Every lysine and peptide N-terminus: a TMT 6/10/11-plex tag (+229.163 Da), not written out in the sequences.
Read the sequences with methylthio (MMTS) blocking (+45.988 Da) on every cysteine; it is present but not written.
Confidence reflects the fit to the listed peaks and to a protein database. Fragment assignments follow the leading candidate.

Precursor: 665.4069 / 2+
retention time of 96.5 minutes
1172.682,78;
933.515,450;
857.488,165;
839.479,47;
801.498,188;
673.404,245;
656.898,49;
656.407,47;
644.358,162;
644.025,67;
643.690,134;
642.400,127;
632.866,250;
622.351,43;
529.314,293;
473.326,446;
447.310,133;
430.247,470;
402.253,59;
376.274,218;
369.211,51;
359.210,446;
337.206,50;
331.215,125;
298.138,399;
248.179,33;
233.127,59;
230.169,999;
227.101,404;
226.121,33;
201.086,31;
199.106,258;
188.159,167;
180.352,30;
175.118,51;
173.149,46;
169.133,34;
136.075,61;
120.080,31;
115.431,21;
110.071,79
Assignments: {"y1+": 376.274, "y2+": 473.326, "y5+": 801.498, "b1+": 359.210, "b2+": 430.247, "b3+": 529.314, "b4+": 642.400, "b6+": 857.488, "b6-H2O+": 839.479, "a1+": 331.215, "a2+": 402.253, "parent-H2O++": 656.407, "parent-NH3++": 656.898, "whole tag": 230.169}
Putative peptide: EAVLSQPK (confident, 99%)
Elemental formula: C54[13C]8H106N12[15N]2O17; Theoretical neutral mass: 1328.8069 Da; Mass error: -5.8 ppm; Intensity explained: 52%; Bonds covered: 6 of 7; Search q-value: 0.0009; Measured neutral mass: 1328.799 Da

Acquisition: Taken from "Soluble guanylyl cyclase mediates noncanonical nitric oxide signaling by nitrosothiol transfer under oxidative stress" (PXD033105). Organisms in this study: Mus musculus and Rattus norvegicus. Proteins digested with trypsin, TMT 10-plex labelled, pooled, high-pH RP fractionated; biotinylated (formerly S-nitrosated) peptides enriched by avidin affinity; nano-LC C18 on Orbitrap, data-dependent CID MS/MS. Protease: trypsin. Spectra were acquired on Q Exactive HF.